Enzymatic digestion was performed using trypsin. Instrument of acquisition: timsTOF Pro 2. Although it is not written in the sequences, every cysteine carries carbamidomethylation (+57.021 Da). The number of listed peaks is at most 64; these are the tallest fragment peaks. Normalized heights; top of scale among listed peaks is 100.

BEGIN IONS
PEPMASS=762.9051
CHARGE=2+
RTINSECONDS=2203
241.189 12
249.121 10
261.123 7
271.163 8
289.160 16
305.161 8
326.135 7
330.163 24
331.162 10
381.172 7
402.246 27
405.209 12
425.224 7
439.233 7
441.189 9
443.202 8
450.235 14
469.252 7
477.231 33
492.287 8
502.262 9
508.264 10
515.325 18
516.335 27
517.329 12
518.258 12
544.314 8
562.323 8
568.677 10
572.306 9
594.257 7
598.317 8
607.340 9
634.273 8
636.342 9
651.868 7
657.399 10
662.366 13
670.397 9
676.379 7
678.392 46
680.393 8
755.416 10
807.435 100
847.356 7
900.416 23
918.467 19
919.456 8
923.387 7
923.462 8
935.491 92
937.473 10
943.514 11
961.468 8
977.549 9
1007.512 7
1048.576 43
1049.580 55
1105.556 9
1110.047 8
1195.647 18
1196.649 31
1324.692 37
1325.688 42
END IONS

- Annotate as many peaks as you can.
  y_2 = 289.160, y_3 = 402.246, y_4 = 515.325, y_5 = 678.392, y_6 = 807.435, y_7 = 935.491, y_8 = 1048.576, y_9 = 1195.647, y_9 2+ = 598.317, y_10 = 1324.692, b_3 = 330.163, b_4 = 477.231, y_7-NH3 = 918.467, b_5-H2O = 572.306, b_9-H2O = 1105.556, internal EFLQ = 518.258, y_8 isotope = 1049.580, y_10 isotope = 1325.688

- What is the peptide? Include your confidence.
  - TVEFLQEYIINR (0.99)